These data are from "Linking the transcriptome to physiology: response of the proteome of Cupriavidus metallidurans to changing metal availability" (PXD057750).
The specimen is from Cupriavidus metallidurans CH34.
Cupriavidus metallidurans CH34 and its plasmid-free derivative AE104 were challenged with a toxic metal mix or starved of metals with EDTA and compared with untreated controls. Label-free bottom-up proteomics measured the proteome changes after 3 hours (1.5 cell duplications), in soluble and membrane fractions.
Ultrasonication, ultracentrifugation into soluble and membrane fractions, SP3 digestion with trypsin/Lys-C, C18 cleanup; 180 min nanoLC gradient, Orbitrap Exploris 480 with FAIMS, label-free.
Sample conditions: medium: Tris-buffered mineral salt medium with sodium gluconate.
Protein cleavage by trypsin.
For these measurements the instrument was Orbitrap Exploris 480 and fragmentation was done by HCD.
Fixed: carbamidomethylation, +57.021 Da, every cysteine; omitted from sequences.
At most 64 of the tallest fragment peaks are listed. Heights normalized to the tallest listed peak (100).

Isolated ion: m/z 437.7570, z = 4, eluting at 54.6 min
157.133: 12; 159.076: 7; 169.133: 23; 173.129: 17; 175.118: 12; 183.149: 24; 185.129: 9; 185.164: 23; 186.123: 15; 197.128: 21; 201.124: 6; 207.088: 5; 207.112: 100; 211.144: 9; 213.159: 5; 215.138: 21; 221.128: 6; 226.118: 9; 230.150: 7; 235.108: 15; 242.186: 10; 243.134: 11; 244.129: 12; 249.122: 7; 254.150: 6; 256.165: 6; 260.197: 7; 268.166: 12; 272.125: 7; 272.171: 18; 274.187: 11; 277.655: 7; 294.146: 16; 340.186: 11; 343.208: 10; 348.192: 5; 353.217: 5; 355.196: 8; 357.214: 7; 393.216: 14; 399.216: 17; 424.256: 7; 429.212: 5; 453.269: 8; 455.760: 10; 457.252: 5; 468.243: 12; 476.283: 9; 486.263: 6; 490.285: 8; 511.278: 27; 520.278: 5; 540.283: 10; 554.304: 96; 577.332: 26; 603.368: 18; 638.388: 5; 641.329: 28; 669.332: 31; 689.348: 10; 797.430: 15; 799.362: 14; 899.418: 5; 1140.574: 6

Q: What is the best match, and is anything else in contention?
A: IKPVASLEIKDPNAPR
Match probability: 0.99

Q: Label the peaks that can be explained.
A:
ion	m/z
y5	554.304
y6	669.332
y9-H2O++	511.278
y2	272.171
y7++	399.216
y7	797.430
y1	175.118
internal PVA	268.166
y8++	455.760
y3	343.208
b2	242.186
b4-NH3++	211.144
internal PVAS	355.196
internal IKD	357.214
y5++	277.655
y9++	520.278
y4	457.252

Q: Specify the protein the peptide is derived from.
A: Cytochrome c family protein (Rmet_3473, Q1LHN1), residues 64 to 79.